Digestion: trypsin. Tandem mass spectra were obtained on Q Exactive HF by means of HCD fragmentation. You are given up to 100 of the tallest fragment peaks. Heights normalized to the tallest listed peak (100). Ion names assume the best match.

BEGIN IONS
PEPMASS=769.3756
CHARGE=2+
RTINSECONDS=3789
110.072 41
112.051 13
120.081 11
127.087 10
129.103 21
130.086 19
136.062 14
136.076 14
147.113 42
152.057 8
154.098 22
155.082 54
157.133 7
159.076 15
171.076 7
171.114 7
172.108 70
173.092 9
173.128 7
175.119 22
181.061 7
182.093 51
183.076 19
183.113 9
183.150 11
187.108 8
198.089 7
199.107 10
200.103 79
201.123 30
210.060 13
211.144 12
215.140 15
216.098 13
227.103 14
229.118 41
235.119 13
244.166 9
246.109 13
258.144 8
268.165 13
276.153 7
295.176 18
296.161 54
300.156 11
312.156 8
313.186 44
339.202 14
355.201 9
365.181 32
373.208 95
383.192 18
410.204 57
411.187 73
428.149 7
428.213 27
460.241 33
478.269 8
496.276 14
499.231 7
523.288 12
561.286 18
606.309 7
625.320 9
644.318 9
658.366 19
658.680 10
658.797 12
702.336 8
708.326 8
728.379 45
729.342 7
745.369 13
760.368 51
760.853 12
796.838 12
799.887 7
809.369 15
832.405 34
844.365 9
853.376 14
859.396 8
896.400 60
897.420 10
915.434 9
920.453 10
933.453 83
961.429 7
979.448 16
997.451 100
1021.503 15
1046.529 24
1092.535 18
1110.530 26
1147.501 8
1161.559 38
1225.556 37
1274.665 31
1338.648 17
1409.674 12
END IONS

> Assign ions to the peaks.
147.113: y1, 276.153: y2, 373.208: y3, 460.241: y4, 561.286: y5, 708.326: y6, 809.369: y7, 896.400: y8, 997.451: y9, 499.231: y9(2+), 1110.530: y10, 1225.556: y11, 1338.648: y12, 1409.674: y13, 200.103: b2, 313.186: b3, 428.213: b4, 129.103: y1-18, 130.086: y1-17, 258.144: y2-18, 355.201: y3-18, 745.369: y7-64, 832.405: y8-64, 933.453: y9-64, 979.448: y9-18, 1046.529: y10-64, 1092.535: y10-18, 1161.559: y11-64, 182.093: b2-18, 183.076: b2-17, 295.176: b3-18, 296.161: b3-17, 410.204: b4-18, 411.187: b4-17, 523.288: b5-18, 625.320: b6-17, 172.108: a2, 760.368: prec-18(2+), 760.853: prec-17(2+), 199.107: int. PE-28, 201.123: int. LD-28, 215.140: int. IT, 227.103: int. PE, 229.118: int. LD, 300.156: int. ALD

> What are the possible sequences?
1. QALDITSTM[+15.9949]TSPEK, secure

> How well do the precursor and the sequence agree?
Since the calculated m/z is 769.3743, the error works out to +1.6 ppm.

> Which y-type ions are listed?
y1, y2, y3, y4, y5, y6, y7, y8, y9, y10, y11, y12 and y13.

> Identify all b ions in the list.
b2, b3 and b4.